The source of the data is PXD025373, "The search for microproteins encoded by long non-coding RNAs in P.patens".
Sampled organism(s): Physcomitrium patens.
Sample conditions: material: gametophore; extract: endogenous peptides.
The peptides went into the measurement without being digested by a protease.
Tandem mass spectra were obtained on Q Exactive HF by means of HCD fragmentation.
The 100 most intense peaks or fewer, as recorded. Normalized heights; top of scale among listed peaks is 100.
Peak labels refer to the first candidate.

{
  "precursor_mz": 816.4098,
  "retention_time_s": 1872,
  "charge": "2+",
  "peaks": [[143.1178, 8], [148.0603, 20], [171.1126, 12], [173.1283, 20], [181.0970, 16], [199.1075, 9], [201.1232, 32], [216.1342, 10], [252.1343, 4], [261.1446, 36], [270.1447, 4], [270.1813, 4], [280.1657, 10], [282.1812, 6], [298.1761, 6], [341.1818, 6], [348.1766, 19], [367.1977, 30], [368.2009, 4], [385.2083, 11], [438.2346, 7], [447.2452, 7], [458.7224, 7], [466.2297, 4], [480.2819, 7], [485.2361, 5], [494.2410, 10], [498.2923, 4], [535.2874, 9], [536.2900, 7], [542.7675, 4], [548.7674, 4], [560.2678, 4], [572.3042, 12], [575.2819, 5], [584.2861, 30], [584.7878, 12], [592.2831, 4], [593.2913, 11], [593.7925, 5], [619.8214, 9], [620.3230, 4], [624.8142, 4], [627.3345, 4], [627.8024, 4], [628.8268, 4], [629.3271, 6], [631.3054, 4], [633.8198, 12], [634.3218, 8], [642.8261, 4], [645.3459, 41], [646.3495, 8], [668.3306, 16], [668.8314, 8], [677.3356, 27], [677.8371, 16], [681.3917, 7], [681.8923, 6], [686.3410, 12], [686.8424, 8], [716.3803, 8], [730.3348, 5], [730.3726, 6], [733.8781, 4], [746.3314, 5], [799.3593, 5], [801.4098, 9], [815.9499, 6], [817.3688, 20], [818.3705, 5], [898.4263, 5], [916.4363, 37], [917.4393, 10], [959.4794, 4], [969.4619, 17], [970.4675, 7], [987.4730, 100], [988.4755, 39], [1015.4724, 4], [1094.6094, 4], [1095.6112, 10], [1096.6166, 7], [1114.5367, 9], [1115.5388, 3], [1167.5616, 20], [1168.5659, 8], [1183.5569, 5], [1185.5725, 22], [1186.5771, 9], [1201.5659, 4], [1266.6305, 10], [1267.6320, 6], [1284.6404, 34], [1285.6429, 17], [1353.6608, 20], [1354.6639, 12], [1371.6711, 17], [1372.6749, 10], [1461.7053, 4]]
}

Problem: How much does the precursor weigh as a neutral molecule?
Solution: From (m/z − 1.00728) × 2 we get 1630.805 Da.

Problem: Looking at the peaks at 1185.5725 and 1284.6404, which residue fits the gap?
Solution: Gap: 99.0679 | Match: valine (V) | Residue mass: 99.0684

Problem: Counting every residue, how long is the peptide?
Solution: 17 residues.

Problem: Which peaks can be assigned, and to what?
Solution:
148.0603,y1+ +E
261.1446,y2+ +L
348.1766,y3+ +S
447.2452,y4+ +V
645.3459,y6+ +PT
716.3803,y7+ +A
1461.7053,y15+
171.1126,b2+ +AV
572.3042,b6+
629.3271,b7+ +G
730.3726,b8+ +T
801.4098,b9+ +A
916.4363,b10+ +D
458.7224,b10++
987.4730,b11+ +A
494.2410,b11++
542.7675,b12++ +P
1185.5725,b13+ +T
593.2913,b13++
1284.6404,b14+ +V
642.8261,b14++
1371.6711,b15+ +S
686.3410,b15++
627.3345,y6-H2O+
898.4263,b10-H2O+
969.4619,b11-H2O+
485.2361,b11-H2O++
1167.5616,b13-H2O+
584.2861,b13-H2O++
1266.6305,b14-H2O+
633.8198,b14-H2O++
1353.6608,b15-H2O+
677.3356,b15-H2O++
733.8781,b16-H2O++
143.1178,a2+
959.4794,a11+
173.1283,internal TV-CO
181.0970,internal PT-H2O
199.1075,internal PT
201.1232,internal TV
216.1342,internal SK
252.1343,internal APT-H2O
270.1447,internal APT
280.1657,internal PTV-H2O
298.1761,internal PTV
385.2083,internal PTVS
498.2923,internal PTVSL
584.7878,b13-H2O++ isotope
593.7925,b13++ isotope
634.3218,b14-H2O++ isotope
646.3495,y6+ isotope
677.8371,b15-H2O++ isotope
686.8424,b15++ isotope
917.4393,b10+ isotope
970.4675,b11-H2O+ isotope
988.4755,b11+ isotope
1168.5659,b13-H2O+ isotope
1186.5771,b13+ isotope
1267.6320,b14-H2O+ isotope
1285.6429,b14+ isotope
1354.6639,b15-H2O+ isotope
1372.6749,b15+ isotope

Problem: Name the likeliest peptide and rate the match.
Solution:
1) AVSKGEGTADAPTVSLE 0.99

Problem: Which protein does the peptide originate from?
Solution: Chlorophyll a-b binding protein, chloroplastic (LOC112282490, A0A2K1KKR9), residues 39 to 55.

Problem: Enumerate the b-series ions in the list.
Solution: b2, b6, b7, b8, b9, b10, b11, b12, b13, b14 and b15.

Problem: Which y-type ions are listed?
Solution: y1, y2, y3, y4, y6, y7 and y15.